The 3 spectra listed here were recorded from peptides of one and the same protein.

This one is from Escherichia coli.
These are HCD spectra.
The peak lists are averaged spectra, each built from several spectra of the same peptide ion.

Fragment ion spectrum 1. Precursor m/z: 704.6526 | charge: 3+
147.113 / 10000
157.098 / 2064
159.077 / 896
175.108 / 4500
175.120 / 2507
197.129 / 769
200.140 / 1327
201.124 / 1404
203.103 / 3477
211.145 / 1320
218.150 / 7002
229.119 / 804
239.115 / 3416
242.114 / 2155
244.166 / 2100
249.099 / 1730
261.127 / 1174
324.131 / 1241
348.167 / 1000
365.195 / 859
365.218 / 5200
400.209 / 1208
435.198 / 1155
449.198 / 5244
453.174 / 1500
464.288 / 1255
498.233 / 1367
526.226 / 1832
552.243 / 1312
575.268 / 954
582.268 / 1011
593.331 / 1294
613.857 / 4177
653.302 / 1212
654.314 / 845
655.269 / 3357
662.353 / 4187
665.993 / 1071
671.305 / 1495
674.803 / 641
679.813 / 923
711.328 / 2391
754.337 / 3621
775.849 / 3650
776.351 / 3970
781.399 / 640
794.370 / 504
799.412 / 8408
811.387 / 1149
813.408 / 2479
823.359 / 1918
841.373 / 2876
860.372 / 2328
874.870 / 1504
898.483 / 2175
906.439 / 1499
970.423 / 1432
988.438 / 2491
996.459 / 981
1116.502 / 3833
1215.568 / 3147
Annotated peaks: 147.113 y1, 218.150 y2, 365.218 y3, 464.288 y4, 593.331 y5, 449.198 y7^2+, 996.459 y8, 679.813 y11^2+, 203.103 b2, 526.226 b5, 655.269 b6, 754.337 b7, 841.373 b8, 988.438 b9, 1116.502 b10, 1215.568 b11, 200.140 y2-H2O, 201.124 y2-NH3, 662.353 y6-H2O, 671.305 y11-NH3^2+, 242.114 b3-H2O, 823.359 b8-H2O, 970.423 b9-H2O, 175.108 a2, 498.233 a5, 159.077 int. TG, 229.119 int. EV, 324.131 int. GEH, 453.174 int. GEHE
First choice: TTGEHEVSFQVH[Phospho]SEVFAK
Conf.: 0.99
Alternatives: none

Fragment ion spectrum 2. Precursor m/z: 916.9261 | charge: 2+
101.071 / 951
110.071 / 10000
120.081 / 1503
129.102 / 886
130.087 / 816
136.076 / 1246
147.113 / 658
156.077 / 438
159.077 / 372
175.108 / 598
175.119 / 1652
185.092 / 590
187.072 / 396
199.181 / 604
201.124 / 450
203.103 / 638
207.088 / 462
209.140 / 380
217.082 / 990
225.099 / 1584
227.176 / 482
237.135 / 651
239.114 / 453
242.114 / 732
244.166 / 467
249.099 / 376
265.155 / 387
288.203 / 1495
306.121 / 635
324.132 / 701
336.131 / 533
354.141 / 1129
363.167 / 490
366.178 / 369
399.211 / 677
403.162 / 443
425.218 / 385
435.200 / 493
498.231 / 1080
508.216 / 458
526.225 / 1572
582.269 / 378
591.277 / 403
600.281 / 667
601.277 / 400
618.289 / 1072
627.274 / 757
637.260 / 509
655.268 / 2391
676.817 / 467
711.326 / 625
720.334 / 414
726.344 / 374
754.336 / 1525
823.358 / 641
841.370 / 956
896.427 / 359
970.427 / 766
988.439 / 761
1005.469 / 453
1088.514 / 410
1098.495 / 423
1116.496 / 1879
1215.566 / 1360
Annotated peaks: 265.155 y2, 618.289 y5, 203.103 b2, 526.225 b5, 655.268 b6, 754.336 b7, 841.370 b8, 988.439 b9, 1116.496 b10, 1215.566 b11, 676.817 b12^2+, 720.334 b13^2+, 600.281 y5-H2O, 185.092 b2-H2O, 242.114 b3-H2O, 508.216 b5-H2O, 637.260 b6-H2O, 823.358 b8-H2O, 970.427 b9-H2O, 1098.495 b10-H2O, 711.326 b13-H2O^2+, 175.108 a2, 498.231 a5, 627.274 a6, 726.344 a7, 1088.514 a10, 159.077 int. TG, 187.072 int. GE, 207.088 int. HS-H2O, 209.140 int. VH-CO, 217.082 int. SE, 225.099 int. HS, 237.135 int. VH, 306.121 int. GEH-H2O, 324.132 int. GEH, 336.131 int. HSE-H2O, 354.141 int. HSE, 363.167 int. SFQ, 366.178 int. HEV, 101.071 imm Q, 110.071 imm H, 120.081 imm F, 601.277 y5-H2O isotope
First choice: TTGEHEVSFQVHSEVF
Conf.: 0.99
Alternatives: none

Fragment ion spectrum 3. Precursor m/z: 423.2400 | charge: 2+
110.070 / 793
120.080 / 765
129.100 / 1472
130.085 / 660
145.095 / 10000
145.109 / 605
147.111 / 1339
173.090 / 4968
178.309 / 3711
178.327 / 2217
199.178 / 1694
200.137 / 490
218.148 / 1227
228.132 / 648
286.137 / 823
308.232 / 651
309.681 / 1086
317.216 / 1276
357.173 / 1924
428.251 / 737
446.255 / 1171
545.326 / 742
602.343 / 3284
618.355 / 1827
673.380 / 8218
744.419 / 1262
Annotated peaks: 147.111 y1, 218.148 y2, 317.216 y3, 446.255 y4, 545.326 y5, 602.343 y6, 673.380 y7, 744.419 y8, 173.090 b2, 129.100 y1-H2O, 130.085 y1-NH3, 200.137 y2-H2O, 428.251 y4-H2O, 145.095 a2, 228.132 int. AGV, 286.137 int. GVE, 357.173 int. AGVE
First choice: TAAGVEVAK
Conf.: 0.99
Alternatives: none

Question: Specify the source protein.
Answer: Large ribosomal subunit protein bL9 (rplI, P0A7R1).

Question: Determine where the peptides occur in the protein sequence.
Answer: TAAGVEVAK (104-112), TTGEHEVSFQVHSEVF (124-139), TTGEHEVSFQVHSEVFAK (124-141).

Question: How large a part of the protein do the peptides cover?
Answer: Coverage 18% (27/149 residues).